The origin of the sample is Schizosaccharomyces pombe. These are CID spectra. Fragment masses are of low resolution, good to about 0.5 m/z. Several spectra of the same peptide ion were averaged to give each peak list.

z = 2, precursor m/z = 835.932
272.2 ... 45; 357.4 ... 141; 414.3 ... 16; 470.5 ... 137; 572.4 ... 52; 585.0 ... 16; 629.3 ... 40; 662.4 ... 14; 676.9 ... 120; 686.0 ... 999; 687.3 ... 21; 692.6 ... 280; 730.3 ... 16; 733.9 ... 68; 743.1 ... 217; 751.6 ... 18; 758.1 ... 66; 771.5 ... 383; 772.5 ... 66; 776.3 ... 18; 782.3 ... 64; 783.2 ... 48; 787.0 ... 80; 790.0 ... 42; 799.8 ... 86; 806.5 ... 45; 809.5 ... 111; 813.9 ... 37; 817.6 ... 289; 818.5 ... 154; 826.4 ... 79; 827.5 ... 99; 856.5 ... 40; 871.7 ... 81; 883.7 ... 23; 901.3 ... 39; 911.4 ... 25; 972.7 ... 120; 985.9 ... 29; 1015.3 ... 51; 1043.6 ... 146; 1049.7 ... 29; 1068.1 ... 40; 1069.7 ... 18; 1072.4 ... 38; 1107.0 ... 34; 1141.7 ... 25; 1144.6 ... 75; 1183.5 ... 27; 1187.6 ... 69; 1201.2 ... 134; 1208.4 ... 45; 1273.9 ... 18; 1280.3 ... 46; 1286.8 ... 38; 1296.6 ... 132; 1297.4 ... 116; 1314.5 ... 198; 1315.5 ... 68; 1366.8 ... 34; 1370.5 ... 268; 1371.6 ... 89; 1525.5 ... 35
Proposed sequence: WNPETATQC[+57.0215]ILPLK
Assignment confidence: 99%
Mods: carbamidomethylation on C9
Intensity explained: 50%
Backbone bonds with an ion: 8 of 13
Peaks accounted for: 686.0 y12²⁺ | 1370.5 y12 | 743.1 y13²⁺ | 1314.5 b11 | 1043.6 y9 | 357.4 y3 | 470.5 y4 | 1296.6 b11-H2O | 972.7 y8 | 676.9 y12-H2O²⁺ | 1297.4 b11-H2O+i | 1371.6 y12+i | 871.7 y7 | 1144.6 y10 | 1315.5 b11+i | 782.3 b7-H2O | 1183.5 b10-H2O | 911.4 b8-NH3